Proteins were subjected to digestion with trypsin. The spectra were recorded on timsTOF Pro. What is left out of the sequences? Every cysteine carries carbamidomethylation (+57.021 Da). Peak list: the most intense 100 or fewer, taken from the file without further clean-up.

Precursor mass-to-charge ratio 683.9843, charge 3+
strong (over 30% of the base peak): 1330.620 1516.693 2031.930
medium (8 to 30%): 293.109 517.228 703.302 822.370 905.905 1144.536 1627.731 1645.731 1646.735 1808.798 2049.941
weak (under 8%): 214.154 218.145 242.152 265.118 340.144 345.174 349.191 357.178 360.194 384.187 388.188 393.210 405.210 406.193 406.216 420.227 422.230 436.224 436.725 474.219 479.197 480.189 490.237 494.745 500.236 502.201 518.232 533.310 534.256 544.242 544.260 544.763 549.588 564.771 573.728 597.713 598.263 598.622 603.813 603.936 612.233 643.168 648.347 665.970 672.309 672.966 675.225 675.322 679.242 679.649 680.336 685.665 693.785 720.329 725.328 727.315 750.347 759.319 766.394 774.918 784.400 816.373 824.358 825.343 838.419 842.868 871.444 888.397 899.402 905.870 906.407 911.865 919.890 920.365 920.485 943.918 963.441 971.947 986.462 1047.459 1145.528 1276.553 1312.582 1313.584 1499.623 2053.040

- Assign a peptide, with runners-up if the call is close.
  QLYEWWGTDSHNIAMAK (confidence 99%)

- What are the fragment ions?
  y(2)	218.145
y(3)	349.191
y(4)	420.227
y(5)	533.310
y(7)	784.400
y(8)	871.444
y(8)^2+	436.224
y(9)	986.462
y(10)^2+	544.260
y(11)	1144.536
y(12)	1330.620
y(13)	1516.693
y(14)	1645.731
y(15)	1808.798
b(2)	242.152
b(3)	405.210
b(4)	534.256
b(5)	720.329
b(7)	963.441
b(12)^2+	759.319
y(12)-H2O	1312.582
y(13)-NH3^2+	750.347
y(14)-H2O	1627.731
b(3)-NH3	388.188
b(4)-NH3	517.228
b(5)-NH3	703.302
b(6)-H2O	888.397
b(8)-NH3	1047.459
b(11)-NH3^2+	693.785
b(12)-H2O	1499.623
b(14)-NH3^2+	842.868
b(16)-NH3^2+	943.918
a(2)	214.154
prec	2049.941
internal YE-CO	265.118
internal YE	293.109
internal LYE	406.193
y(12)-H2O isotope	1313.584
y(14) isotope	1646.735

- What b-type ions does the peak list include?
  b2, b3, b4, b5, b7 and b12.

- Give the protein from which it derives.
  protein-tyrosine-phosphatase (Amuc_2079, B2UPB7), residues 201 to 217.

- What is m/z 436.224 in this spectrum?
  Ion: y(8)^2+. m/z: 436.224. Corresponds to the last 8 residues (SHNIAMAK), charge 2+.